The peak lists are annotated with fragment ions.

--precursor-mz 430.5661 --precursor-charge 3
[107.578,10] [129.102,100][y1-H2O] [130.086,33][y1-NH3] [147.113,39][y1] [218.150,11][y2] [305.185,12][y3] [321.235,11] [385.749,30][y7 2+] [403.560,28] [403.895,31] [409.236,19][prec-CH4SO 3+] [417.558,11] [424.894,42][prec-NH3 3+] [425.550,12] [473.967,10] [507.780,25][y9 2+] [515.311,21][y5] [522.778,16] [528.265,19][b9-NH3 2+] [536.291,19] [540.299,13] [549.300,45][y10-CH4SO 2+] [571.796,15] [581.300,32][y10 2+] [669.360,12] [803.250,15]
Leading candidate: KM[Oxidation]DEVRPISAK
Confidence: near certain, 99%
Modifications: oxidation on M2 | Formula: C54H96N16O18S | Mass error: -3.4 ppm | Matched intensity: 68% | Bond coverage: 7 of 10 | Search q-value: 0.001 | From protein: Polyribonucleotide nucleotidyltransferase (pnp, A0A4P9C4Q7) | Protein positions: 316-326 | Organism: Eubacterium maltosivorans | Precursor neutral mass: 1288.676 Da

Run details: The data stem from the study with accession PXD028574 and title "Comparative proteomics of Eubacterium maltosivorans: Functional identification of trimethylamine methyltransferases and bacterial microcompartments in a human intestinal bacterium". Taxon: Eubacterium maltosivorans. The peptides come from proteins digested with trypsin. The spectra come from Orbitrap Exploris 480, and fragmentation was by HCD.